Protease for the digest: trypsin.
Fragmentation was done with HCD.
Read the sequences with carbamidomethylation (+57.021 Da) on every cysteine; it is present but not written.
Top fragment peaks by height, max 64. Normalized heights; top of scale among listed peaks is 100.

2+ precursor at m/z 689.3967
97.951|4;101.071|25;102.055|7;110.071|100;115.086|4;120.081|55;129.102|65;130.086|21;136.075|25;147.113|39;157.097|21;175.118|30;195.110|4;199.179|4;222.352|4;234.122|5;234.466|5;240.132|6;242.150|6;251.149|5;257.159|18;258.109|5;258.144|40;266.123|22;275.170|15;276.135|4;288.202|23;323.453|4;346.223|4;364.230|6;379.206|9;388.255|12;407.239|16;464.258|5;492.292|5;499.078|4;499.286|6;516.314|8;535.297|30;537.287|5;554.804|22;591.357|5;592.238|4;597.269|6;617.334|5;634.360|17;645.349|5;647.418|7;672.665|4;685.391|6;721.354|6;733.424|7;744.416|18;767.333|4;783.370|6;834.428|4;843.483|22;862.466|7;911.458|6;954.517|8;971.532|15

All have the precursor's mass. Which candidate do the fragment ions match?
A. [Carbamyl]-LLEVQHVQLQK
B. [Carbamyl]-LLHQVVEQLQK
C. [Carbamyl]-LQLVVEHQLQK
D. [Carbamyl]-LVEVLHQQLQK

[Carbamyl]-LLHQVVEQLQK (B).

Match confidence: 99%
Fragment ions:
101.07 → Imm-Q
102.06 → Imm-E
110.07 → Imm-H
129.10 → a(1)
130.09 → y(1)-NH3
147.11 → y(1)
157.10 → b(1)
242.15 → int. QL
251.15 → int. LH
257.16 → y(2)-H2O
258.11 → int. EQ
258.14 → y(2)-NH3
266.12 → int. HQ
275.17 → y(2)
379.21 → int. LHQ
388.26 → y(3)
407.24 → b(3)
464.26 → int. HQVV
499.29 → y(4)-NH3
516.31 → y(4)
535.30 → b(4)
554.80 → y(9)++
617.33 → b(5)-NH3
634.36 → b(5)
645.35 → y(5)
733.42 → b(6)
744.42 → y(6)
843.48 → y(7)
862.47 → b(7)
954.52 → y(8)-NH3
971.53 → y(8)